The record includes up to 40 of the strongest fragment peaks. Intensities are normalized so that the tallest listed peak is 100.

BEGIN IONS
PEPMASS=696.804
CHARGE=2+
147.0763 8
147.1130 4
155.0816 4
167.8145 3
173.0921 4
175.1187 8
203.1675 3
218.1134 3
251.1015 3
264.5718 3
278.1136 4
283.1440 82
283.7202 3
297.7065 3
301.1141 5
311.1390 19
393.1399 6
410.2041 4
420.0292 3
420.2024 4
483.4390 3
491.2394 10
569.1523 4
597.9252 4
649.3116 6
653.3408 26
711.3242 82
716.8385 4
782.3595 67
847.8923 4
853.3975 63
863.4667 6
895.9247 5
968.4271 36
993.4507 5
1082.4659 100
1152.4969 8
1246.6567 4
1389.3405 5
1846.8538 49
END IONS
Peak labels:
m/z 175.1187: y1
m/z 420.2024: y3
m/z 491.2394: y4
m/z 711.3242: y6
m/z 782.3595: y7
m/z 853.3975: y8
m/z 968.4271: y9
m/z 1082.4659: y10
m/z 311.1390: b2
m/z 283.1440: a2
m/z 278.1136: internal YN
m/z 301.1141: internal NDA
m/z 393.1399: internal YND
Candidate: FYNDAAGYAMNR (prob. 0.99)
Mods: none
Theoretical neutral mass: 1391.5928 Da
Cleavages seen: 8 of 11
Protein's organism: Mus musculus
Precursor neutral mass: 1391.593 Da
Residues whose order the peaks leave open: F1-Y2, G7-Y8, M10-N11

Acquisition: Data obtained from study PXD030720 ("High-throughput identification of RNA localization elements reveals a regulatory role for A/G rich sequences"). In terms of species, the sample is from Mus musculus. The sample: material: RNA pull-down eluate from differentiated neuronal cell lysate; extract: desthiobiotinylated RNA affinity purification. The proteins underwent trypsin digestion. Spectrometer: Q Exactive HF. Multiply charged fragments may be listed at their singly charged m/z, since the data were charge-deconvoluted.